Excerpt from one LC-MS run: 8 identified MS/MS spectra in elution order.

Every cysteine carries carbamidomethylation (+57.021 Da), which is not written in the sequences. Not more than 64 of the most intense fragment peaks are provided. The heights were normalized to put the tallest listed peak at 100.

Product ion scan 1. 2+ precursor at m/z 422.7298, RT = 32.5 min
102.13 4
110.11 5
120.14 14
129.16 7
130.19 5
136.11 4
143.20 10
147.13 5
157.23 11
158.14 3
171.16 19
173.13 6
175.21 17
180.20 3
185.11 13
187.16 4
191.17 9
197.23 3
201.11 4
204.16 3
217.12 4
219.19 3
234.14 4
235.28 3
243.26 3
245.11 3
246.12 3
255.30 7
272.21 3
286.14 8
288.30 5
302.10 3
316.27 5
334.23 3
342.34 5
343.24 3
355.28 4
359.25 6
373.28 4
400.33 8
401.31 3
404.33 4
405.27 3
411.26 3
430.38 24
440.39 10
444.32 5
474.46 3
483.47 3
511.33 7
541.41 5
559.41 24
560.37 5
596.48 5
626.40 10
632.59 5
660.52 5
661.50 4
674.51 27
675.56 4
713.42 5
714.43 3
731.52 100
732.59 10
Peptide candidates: {"LGDEAALR": 0.99}
Calculated mass: 843.4450 Da
Peak assignments:
y1 175.21
y2 288.30
y3 359.25
y4 430.38
y5 559.41
y6 674.51
y7 731.52
b2 171.16
b3 286.14
y1-H2O 157.23
y3-NH3 342.34
y5-H2O 541.41
y7-H2O 713.42
a2 143.20
y5 M+1 560.37
y6 M+1 675.56
y7 M+1 732.59

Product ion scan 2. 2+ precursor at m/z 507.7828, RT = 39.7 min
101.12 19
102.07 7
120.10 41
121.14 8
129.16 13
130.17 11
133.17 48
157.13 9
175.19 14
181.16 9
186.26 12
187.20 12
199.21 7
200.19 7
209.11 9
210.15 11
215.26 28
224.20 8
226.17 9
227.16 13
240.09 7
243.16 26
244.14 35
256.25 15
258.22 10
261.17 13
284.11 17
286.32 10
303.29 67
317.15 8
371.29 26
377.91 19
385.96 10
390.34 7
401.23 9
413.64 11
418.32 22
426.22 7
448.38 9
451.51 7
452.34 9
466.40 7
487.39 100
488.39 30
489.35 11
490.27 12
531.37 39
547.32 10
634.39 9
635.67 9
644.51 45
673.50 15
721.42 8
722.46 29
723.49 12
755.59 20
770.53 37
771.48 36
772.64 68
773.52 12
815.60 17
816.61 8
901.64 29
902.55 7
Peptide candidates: {"IEQIIDQR": 0.99}
Calculated mass: 1013.5506 Da
Peak assignments:
y1 175.19
y2 303.29
y3 418.32
y4 531.37
y5 644.51
y6 772.64
y7 901.64
y7 2+ 451.51
b2 243.16
b3 371.29
y1-H2O 157.13
y3-NH3 401.23
b4-H2O 466.40
a2 215.26
y6 M+1 773.52
y7 M+1 902.55

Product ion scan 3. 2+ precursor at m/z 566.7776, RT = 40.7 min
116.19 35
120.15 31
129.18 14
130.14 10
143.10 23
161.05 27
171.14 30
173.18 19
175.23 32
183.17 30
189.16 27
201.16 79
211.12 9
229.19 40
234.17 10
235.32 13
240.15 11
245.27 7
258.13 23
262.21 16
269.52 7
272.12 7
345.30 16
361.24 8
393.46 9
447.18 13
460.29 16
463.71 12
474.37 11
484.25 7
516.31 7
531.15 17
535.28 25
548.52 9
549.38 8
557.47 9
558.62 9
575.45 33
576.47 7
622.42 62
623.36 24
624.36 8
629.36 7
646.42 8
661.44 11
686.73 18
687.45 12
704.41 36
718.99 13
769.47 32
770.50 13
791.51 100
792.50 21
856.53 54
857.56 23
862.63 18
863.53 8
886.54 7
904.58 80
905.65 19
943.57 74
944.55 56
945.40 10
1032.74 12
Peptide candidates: {"EVLSEDDVAR": 0.99}
Calculated mass: 1131.5408 Da
Peak assignments:
y1 175.23
y3 345.30
y4 460.29
y5 575.45
y6 704.41
y7 791.51
y8 904.58
b2 229.19
y6-NH3 687.45
y8-H2O 886.54
b2-H2O 211.12
a2 201.16
y5 M+1 576.47
y7 M+1 792.50
y8 M+1 905.65

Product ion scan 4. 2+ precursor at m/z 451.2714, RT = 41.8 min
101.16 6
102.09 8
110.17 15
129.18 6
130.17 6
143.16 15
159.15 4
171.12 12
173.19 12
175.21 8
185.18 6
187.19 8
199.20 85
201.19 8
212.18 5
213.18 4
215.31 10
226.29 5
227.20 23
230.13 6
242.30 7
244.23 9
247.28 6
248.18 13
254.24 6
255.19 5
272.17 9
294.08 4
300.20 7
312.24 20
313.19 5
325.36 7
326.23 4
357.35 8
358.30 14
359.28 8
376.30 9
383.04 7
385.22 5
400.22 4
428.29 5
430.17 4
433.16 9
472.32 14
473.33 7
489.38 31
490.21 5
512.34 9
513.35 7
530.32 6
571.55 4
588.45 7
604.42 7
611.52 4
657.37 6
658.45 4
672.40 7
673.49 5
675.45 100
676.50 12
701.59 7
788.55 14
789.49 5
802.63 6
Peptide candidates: {"LIADLQTK": 0.99}
Calculated mass: 900.5280 Da
Peak assignments:
y2 248.18
y3 376.30
y4 489.38
y5 604.42
y6 675.45
y7 788.55
b2 227.20
y1-H2O 129.18
y3-H2O 358.30
y4-NH3 472.32
y6-H2O 657.37
a2 199.20
y4 M+1 490.21
y6 M+1 676.50
y7 M+1 789.49

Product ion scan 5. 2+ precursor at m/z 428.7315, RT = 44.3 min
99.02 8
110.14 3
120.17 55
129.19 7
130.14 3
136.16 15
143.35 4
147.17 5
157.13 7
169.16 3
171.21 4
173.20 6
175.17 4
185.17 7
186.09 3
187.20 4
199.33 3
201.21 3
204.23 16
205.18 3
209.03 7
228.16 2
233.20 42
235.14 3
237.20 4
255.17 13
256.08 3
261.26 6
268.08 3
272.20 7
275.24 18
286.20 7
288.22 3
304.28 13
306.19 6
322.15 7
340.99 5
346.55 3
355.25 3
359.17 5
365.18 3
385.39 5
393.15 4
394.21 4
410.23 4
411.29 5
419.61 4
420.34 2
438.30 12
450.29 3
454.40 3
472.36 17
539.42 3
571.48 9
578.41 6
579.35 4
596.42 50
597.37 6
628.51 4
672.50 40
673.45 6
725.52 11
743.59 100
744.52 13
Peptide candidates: {"LFGTYAGK": 0.99}
Calculated mass: 855.4491 Da
Peak assignments:
y1 147.17
y2 204.23
y3 275.24
y4 438.30
y5 539.42
y6 596.42
y7 743.59
b2 261.26
y1-H2O 129.19
y2-NH3 187.20
y6-H2O 578.41
y7-H2O 725.52
a2 233.20
imm. F 120.17
imm. Y 136.16
y6 M+1 597.37
y7 M+1 744.52

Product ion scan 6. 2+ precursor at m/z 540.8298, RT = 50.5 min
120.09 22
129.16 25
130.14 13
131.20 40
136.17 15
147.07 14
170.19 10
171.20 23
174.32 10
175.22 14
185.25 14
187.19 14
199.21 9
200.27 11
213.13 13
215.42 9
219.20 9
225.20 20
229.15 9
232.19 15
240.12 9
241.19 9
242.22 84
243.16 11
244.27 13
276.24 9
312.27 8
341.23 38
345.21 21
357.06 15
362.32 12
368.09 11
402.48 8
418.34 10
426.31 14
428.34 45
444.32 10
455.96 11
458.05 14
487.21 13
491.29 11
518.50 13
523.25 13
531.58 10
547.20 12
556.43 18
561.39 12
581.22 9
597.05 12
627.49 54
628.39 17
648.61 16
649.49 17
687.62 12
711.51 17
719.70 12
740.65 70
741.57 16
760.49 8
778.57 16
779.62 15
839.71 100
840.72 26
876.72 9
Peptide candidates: {"LQVLAQPVGR": 0.99}
Calculated mass: 1079.6451 Da
Peak assignments:
y1 175.22
y2 232.19
y4 428.34
y5 556.43
y6 627.49
y7 740.65
y8 839.71
b2 242.22
b3 341.23
b2-NH3 225.20
a4 426.31
y6 M+1 628.39
y7 M+1 741.57
y8 M+1 840.72

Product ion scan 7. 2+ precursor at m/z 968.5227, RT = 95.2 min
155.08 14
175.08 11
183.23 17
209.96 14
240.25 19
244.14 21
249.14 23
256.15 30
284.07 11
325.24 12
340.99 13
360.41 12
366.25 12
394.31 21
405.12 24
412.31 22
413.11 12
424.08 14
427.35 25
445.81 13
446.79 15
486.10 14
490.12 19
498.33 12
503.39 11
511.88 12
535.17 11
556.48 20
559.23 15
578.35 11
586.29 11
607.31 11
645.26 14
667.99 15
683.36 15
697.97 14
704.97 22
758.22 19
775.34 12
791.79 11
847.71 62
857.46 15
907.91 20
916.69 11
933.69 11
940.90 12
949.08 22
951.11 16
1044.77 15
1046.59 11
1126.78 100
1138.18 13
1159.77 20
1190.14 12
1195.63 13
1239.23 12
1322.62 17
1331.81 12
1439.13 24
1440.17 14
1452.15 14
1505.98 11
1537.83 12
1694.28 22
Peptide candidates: {"LEPGTPSQPIGLDTLLER": 0.90}
Calculated mass: 1935.0313 Da
Peak assignments:
y8 916.69
y10 1126.78
y13 1439.13
y16 1694.28
y16 2+ 847.71
b5 498.33
b9 907.91
y13 M+1 1440.17

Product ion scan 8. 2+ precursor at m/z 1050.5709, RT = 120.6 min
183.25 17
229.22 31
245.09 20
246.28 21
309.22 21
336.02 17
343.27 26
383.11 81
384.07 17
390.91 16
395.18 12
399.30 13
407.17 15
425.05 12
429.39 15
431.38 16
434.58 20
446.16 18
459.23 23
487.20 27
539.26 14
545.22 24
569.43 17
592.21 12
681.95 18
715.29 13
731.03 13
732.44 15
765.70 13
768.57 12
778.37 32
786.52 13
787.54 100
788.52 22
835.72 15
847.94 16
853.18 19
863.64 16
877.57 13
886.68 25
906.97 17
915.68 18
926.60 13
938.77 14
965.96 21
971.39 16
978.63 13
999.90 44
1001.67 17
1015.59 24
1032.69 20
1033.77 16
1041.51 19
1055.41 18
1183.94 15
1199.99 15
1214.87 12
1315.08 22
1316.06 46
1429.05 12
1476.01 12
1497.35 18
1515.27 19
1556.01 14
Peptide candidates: {"VQDGGESLDSLIVPAFALIR": 0.90}
Calculated mass: 2099.1263 Da
Peak assignments:
y7 787.54
y8 886.68
y9 999.90
y11 1199.99
y12 1315.08
y14 1515.27
b3 343.27
b8 786.52
b12 1214.87
b6-NH3 569.43
b8-H2O 768.57
a5 429.39
y7 M+1 788.52

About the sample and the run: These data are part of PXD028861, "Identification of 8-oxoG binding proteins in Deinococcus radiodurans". Origin (species): Deinococcus radiodurans R1 = ATCC 13939 = DSM 20539. Sample details: strain: R1 (ATCC 13939); material: whole-cell lysate; genotype: wild type; treatment: 8-oxoG-modified RNA bait; medium: TGY; time: harvested at OD600 0.8; extract: RNA affinity pull-down eluate. Digestion: trypsin. The spectra were recorded with HCD fragmentation. Fragment masses are of low resolution, good to about 0.5 m/z.